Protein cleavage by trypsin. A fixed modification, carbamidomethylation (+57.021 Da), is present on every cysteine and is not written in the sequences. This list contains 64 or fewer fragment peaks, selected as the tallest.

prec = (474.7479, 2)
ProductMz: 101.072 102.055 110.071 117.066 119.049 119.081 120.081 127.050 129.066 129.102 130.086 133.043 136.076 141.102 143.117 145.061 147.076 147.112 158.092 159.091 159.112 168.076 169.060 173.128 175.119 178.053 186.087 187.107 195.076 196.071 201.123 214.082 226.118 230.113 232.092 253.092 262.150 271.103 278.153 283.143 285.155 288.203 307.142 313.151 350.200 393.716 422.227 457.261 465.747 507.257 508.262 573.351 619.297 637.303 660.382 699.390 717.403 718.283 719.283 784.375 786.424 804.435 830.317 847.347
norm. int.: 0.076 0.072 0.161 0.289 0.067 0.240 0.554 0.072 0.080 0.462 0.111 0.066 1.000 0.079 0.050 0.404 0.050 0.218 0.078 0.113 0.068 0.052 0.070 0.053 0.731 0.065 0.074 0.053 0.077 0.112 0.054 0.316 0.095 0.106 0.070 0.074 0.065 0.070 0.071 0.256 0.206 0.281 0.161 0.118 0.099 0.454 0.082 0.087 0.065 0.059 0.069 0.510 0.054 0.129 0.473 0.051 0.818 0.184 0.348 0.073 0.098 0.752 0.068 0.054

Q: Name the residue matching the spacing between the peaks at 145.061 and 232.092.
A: Observed difference: 87.031. Matching residue: serine (S). Residue mass: 87.032.

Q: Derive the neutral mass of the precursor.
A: Multiplying (m/z − 1.00728) by 2 gives a neutral mass of 947.481 Da.

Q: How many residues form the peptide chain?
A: 9 residues long.

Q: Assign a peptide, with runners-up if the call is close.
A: GSSGSVWLR - 99%

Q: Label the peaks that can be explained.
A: 717.403 y6, 804.435 y7, 175.119 y1, 573.351 y4, 660.382 y5, 393.716 y7-H2O^2, 145.061 b2, 214.082 b3-H2O, 117.066 a2, 288.203 y2, 159.091 imm W, 350.200 y6-H2O^2, 786.424 y7-H2O, 158.092 y1-NH3, 127.050 b2-H2O, 271.103 b4-H2O, 232.092 b3, 159.112 int(SV-CO), 465.747 p-H2O^2, 187.107 int(SV), 699.390 y6-H2O